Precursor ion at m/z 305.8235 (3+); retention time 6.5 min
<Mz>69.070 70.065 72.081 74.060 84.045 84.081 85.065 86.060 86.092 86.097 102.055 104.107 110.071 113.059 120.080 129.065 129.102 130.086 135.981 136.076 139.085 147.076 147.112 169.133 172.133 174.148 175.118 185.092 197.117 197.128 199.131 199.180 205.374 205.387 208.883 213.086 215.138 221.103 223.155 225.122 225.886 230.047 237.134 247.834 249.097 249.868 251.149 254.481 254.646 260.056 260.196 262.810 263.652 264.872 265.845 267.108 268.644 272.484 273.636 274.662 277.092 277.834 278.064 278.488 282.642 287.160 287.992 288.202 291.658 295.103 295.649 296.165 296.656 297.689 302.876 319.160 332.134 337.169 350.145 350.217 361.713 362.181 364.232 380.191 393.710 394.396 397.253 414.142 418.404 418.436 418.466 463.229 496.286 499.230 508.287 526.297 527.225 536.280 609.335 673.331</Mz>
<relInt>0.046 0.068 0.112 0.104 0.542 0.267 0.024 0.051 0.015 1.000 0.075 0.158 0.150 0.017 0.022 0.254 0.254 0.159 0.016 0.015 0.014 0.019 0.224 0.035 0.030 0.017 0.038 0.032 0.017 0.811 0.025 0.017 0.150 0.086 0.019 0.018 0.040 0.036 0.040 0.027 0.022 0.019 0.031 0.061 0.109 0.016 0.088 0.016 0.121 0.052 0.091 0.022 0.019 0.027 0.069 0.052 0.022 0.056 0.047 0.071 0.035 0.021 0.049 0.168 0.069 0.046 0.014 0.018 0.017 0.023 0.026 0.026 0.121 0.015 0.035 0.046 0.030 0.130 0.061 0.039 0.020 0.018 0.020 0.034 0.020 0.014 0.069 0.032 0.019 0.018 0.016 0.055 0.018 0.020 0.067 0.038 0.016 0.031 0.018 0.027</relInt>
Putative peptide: EIM(ox)EHIK
Match probability: 0.99
Matched intensity: 47% | Bond coverage: 6 of 6 | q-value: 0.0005 | Precursor neutral mass: 914.449 Da
Peaks accounted for: y1 2+ at 74.06; immonium E-H2O at 84.05; immonium K-NH3 at 84.08; immonium L/I at 86.10; a1 at 102.06; immonium H at 110.07; y1-H2O at 129.10; y1-NH3 at 130.09; y1 at 147.11; y3 2+ at 199.13; a2 at 215.14; b2-H2O at 225.12; y4-H2O 2+ at 254.65; y2 at 260.20; y6 3+ at 262.81; y4 2+ at 263.65; y5 2+ at 337.17; y6-CH4SO 2+ at 361.71; int(EHI-H2O) at 362.18; int(EHI) at 380.19; y6 2+ at 393.71; y3 at 397.25; int(M(ox)EH) at 414.14; y4-H2O at 508.29; y4 at 526.30; int(IM(ox)EH) at 527.23; y5-CH4SO at 609.34; y5 at 673.33

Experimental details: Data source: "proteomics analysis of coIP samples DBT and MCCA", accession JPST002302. Material from Mus musculus was analysed. Co-immunoprecipitation proteomics from mouse hearts to examine interaction partners of BCKDH complex component DBT and of MCCA in wild type versus mitolnc-deficient mice. Specific antibody pull-downs are compared with IgG control pull-downs, with three biological replicates per group, each analysed as several runs. Recorded for this sample: genotype: wild type; treatment: anti-DBT antibody pull-down. Enzyme used for proteolysis: trypsin. Instrument: Q Exactive, HCD.